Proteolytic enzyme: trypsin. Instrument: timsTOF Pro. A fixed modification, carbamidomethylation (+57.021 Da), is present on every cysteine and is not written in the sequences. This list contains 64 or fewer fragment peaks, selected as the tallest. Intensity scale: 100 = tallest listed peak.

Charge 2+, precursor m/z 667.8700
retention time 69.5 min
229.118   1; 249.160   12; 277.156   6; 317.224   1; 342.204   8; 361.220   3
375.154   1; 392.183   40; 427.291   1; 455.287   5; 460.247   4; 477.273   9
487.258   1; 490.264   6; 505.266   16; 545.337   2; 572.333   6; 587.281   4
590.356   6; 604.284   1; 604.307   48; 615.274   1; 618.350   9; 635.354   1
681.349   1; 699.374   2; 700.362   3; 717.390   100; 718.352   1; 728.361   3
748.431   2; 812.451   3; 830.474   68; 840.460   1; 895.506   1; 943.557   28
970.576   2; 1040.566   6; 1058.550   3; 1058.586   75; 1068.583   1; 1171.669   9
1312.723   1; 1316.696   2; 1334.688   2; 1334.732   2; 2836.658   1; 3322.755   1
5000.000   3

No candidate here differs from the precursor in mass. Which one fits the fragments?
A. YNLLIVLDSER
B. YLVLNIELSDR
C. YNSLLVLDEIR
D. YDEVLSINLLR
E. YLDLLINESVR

Candidate E.

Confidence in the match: high, 99%
Peak annotations:
- 229.12: LD internal
- 249.16: a2
- 277.16: b2
- 342.20: LDL internal
- 361.22: y3
- 392.18: b3
- 455.29: LDLL internal
- 477.27: a4
- 487.26: b4-H2O
- 490.26: y4
- 505.27: b4
- 587.28: y5-NH3
- 590.36: a5
- 604.31: y5
- 618.35: b5
- 699.37: y6-H2O
- 700.36: y6-NH3
- 717.39: y6
- 830.47: y7
- 943.56: y8
- 1040.57: y9-H2O
- 1058.59: y9
- 1171.67: y10
- 1334.73: precursor